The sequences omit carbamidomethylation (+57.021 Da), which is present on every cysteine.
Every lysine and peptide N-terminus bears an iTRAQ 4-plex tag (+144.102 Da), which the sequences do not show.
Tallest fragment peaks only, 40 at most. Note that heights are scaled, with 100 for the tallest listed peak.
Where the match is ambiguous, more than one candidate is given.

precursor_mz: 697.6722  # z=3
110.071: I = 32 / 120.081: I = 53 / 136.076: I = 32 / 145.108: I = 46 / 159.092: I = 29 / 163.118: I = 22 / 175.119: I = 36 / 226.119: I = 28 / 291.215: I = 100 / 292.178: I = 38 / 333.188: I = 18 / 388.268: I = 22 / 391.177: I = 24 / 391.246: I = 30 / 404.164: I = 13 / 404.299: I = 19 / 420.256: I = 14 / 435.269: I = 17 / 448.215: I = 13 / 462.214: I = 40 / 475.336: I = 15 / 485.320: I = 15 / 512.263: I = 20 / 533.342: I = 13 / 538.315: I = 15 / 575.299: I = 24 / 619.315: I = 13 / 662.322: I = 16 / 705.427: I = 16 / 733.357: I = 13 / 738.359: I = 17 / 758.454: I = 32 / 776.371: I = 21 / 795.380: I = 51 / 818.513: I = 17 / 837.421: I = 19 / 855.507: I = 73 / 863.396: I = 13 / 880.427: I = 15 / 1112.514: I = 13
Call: FYGPEGPYGVFAGR[+0.9840]DASR
Probability correct: 0.90
Calculated monoisotopic mass: 2089.9979 Da
Intensity explained: 37%
Cleavages seen: 11 of 17
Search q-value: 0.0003
Species: Mus musculus
Neutral mass: 2089.995 Da
Fragment ions: 120.081 -> imm(F), 795.380 -> b6, 145.108 -> cleaved tag, 292.178 -> b1, 175.119 -> y1, 136.076 -> imm(Y), 512.263 -> b3, 333.188 -> y3, 738.359 -> b5, 662.322 -> y6, 880.427 -> y8, 863.396 -> y8-NH3, 1112.514 -> b9, 733.357 -> y7, 448.215 -> y4

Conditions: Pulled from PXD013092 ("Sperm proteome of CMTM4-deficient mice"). Taxon: Mus musculus. Sample conditions: material: sperm; itraq mix: Cmtm4 knockout and wild type. Protein digestion was performed with trypsin. Spectrometer: Q Exactive.